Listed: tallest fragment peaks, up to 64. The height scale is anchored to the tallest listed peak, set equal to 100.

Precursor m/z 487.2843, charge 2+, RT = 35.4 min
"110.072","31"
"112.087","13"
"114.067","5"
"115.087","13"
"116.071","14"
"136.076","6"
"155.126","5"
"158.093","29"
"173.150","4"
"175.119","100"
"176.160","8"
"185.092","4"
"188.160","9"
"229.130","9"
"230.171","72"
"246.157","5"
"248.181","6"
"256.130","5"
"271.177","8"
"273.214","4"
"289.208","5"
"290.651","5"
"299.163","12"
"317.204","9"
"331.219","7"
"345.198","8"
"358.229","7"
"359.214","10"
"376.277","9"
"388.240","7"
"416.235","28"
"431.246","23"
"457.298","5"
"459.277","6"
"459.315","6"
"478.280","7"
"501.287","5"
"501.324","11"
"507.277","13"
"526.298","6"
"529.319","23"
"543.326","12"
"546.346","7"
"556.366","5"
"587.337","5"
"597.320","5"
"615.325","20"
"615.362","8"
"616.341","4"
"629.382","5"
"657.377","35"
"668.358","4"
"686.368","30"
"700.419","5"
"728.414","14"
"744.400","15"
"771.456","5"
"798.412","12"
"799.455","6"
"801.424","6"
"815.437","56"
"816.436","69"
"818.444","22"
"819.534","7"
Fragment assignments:
175.119  y1 +R
543.326  y5
317.204  b1 +(+229.16)-S
431.246  b2 +N
615.325  b4 +PS
686.368  b5 +A
799.455  b6 +L
158.093  y1-17
271.177  y2-17
526.298  y5-17
597.320  b4-18
668.358  b5-18
289.208  a1
587.337  a4
771.456  a6
478.280  p-18(2+)
256.130  internal-PSA
112.087  immonium R-17
230.171  intact tag
Possible identities:
1. (+229.16)-SNPSALR, good, 95%
Chemical formula: C38[13C]4H73N12[15N]O13; Calculated mass: 972.5555 Da; Error: -1.5 ppm; Explained intensity: 40%; Backbone bonds with an ion: 5 of 6; Protein: Cell division control protein 48 (CDC48, P25694); Neutral mass: 972.554 Da; Cleavage: one end was not made by the enzyme

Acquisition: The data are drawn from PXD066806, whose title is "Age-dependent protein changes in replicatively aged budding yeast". Sample species: Saccharomyces cerevisiae. The sample: strain: BY4743 (diploid); material: isolated nuclei. Cleaved with trypsin. Data were collected on Q Exactive.